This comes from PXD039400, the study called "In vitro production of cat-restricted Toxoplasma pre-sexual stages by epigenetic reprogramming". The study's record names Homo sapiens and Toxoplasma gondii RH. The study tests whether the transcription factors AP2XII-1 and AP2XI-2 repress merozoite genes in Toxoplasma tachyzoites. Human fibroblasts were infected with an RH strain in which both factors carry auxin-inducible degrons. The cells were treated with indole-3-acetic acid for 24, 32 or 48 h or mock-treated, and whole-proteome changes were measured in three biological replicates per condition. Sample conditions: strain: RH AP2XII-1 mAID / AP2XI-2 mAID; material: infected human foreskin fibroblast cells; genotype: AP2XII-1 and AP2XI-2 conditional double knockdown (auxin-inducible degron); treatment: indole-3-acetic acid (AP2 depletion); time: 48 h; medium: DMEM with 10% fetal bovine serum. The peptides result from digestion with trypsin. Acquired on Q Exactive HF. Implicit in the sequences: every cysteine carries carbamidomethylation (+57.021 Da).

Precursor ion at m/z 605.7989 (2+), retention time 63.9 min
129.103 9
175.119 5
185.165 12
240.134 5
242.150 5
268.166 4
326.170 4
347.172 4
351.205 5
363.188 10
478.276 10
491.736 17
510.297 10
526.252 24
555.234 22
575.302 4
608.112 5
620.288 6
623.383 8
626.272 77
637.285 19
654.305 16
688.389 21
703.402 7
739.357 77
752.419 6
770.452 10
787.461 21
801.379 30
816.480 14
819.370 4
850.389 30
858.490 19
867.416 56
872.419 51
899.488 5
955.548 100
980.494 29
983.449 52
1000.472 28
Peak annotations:
175.119  y1 +R
555.234  y4 +GYC
626.272  y5 +A
739.357  y6 +I
867.416  y7 +Q
980.494  y8 +L
850.389  y7-NH3
326.170  b3-H2O
242.150  int(IAG)
Peptide: ETLQIAGYCR
Estimated probability: 0.99
Theoretical neutral mass: 1209.5812 Da
Error: +1.7 ppm
Backbone bonds with an ion: 6 of 9
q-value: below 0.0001
Precursor neutral mass: 1209.583 Da
Order not shown by the fragments: E1-T2, G7-C9